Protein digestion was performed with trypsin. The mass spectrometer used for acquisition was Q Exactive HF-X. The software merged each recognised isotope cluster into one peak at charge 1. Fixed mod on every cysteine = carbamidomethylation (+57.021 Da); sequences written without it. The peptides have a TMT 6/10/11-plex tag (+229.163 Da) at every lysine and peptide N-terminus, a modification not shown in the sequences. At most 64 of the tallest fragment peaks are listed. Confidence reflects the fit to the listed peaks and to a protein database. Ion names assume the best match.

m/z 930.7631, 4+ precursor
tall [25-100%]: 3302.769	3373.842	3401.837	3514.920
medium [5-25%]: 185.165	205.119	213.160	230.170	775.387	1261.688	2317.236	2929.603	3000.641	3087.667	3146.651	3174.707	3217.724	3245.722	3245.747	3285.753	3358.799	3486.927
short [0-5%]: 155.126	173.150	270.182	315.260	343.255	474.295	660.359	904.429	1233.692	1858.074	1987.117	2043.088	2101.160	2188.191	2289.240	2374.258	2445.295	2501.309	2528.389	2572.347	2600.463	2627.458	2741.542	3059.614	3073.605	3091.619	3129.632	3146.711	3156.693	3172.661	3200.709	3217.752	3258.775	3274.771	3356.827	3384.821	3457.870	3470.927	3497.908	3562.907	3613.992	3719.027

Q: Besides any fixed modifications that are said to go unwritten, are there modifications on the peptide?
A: The answer is no.

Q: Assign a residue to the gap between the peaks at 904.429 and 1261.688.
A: Gap 357.259: lysine (K) with a TMT 6/10/11-plex tag, residue mass 357.258.

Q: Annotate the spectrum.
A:
  205.119 y2
  230.170 whole tag
  315.260 a1
  343.255 b1
  474.295 b2
  660.359 b4
  775.387 b5
  904.429 b6
  1233.692 a7
  1261.688 b7
  1858.074 b11
  1987.117 b12
  2101.160 b13
  2188.191 b14
  2289.240 a15
  2317.236 b15
  2374.258 b16
  2445.295 b17
  3285.753 b25-H2O
  3384.821 b26-H2O
  3497.908 b27-H2O

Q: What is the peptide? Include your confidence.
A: LMGEDEKPAAKENSEGAGAKASSAGVLVS, near certain, 99%

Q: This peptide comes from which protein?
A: Prefoldin subunit 2 (PFDN2, Q9UHV9), residues 126 to 154.

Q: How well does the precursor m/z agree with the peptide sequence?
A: Theory gives m/z 930.7628; the error is then +0.3 ppm.

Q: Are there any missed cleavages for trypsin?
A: Missed cleavages: 2; C-terminal to K11 and K20.